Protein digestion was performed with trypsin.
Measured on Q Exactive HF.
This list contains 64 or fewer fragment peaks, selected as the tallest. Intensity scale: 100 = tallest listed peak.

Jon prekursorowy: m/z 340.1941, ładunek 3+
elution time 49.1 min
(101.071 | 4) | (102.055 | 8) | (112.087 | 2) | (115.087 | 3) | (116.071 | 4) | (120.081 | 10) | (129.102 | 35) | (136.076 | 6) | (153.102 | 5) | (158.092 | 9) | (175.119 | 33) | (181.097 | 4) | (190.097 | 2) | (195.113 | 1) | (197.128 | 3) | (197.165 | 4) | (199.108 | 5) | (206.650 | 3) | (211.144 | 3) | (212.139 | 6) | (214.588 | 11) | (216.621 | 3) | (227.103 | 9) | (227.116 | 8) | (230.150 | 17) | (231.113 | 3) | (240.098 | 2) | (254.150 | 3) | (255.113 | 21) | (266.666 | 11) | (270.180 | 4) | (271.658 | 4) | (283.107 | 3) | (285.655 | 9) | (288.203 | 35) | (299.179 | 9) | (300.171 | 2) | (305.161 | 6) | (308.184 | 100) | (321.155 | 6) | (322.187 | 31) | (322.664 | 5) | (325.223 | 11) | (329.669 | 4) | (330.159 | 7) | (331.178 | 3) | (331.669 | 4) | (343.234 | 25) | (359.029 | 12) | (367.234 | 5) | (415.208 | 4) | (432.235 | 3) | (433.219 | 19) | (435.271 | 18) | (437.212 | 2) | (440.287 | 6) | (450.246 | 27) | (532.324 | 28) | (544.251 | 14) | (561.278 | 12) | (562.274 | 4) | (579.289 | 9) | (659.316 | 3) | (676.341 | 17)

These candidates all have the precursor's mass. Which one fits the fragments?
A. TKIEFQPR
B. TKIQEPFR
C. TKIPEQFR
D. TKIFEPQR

C, TKIPEQFR. In terms of matched b and y ions, the counts are 4 for A, 5 for B, 8 for C and 4 for D.

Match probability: 0.99
Annotation:
m/z 101.071: imm. Q
m/z 102.055: imm. E
m/z 112.087: imm. R-NH3
m/z 120.081: imm. F
m/z 158.092: y_1-NH3
m/z 175.119: y_1
m/z 212.139: b_2-H2O
m/z 230.150: b_2
m/z 305.161: y_2-NH3
m/z 322.187: y_2
m/z 325.223: b_3-H2O
m/z 329.669: y_5-H2O++
m/z 330.159: y_5-NH3++
m/z 343.234: b_3
m/z 432.235: y_3-H2O
m/z 433.219: y_3-NH3
m/z 440.287: b_4
m/z 450.246: y_3
m/z 561.278: y_4-H2O
m/z 579.289: y_4
m/z 659.316: y_5-NH3
m/z 676.341: y_5